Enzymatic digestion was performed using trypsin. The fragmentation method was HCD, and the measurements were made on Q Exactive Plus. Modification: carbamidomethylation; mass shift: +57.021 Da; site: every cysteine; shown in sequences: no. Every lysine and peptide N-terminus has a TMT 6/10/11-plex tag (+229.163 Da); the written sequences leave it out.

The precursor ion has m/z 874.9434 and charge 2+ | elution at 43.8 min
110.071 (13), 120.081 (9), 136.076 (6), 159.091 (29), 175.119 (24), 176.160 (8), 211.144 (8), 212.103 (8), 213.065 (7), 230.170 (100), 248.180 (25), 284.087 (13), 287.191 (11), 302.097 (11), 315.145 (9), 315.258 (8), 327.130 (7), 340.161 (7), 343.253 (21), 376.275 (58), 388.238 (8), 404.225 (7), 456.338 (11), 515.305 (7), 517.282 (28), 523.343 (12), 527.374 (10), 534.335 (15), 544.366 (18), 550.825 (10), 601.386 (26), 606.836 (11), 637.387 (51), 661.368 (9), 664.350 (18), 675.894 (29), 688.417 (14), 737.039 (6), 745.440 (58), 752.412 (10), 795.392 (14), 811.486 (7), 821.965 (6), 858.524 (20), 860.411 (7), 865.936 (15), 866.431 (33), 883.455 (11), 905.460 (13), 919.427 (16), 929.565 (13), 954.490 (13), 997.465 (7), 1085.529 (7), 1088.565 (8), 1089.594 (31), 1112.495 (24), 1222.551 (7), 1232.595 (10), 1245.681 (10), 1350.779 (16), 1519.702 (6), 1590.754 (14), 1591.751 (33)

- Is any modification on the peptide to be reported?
  No, there is none to report.

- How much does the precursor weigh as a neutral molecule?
  Taking the proton mass 1.00728 off the m/z and then multiplying by 2 gives 1747.872 Da.

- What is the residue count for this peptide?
  11 residues.

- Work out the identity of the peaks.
  230.170  tag ion
376.275  y1
637.387  y3
866.431  b6
517.282  b3
1112.495  b8
664.350  b4
865.936  prec-18^2
795.392  b5
954.490  y6
523.343  y2
883.455  y5
287.191  b1
752.412  y4
1232.595  y8
120.081  imm(F)
388.238  b2
1085.529  y7
997.465  b7

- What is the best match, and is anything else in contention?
  GTEFMAMDNFK - 99%

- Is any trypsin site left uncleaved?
  No missed cleavages.

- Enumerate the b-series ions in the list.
  b1, b2, b3, b4, b5, b6, b7 and b8.

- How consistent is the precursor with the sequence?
  Error +2.5 ppm vs. calculated m/z 874.9412.

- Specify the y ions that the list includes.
  y1, y2, y3, y4, y5, y6, y7 and y8.